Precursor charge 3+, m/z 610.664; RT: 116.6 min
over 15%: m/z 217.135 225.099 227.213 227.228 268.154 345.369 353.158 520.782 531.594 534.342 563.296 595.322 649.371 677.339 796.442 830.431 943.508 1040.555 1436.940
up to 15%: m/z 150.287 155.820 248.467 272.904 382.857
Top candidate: SHQPINIPFFDVFLR (99%)
PTMs: none
Formula: C88H128N22O21
Calculated monoisotopic mass: 1828.9624 Da
Backbone bonds with an ion: 9 of 14
Organism: Danio rerio
Observed mass: 1828.970 Da
Stretches of unproven order: S1-H2, P4-I5, V12-R15
Peak annotations: 534.342: y4, 649.371: y5, 796.442: y6, 943.508: y7, 1040.555: y8, 520.782: y8(2+), 225.099: b2, 353.158: b3, 563.296: b5, 677.339: b6

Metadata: The biological material was derived from Danio rerio. Cleavage enzyme: trypsin. Fragment ions were generated by HCD.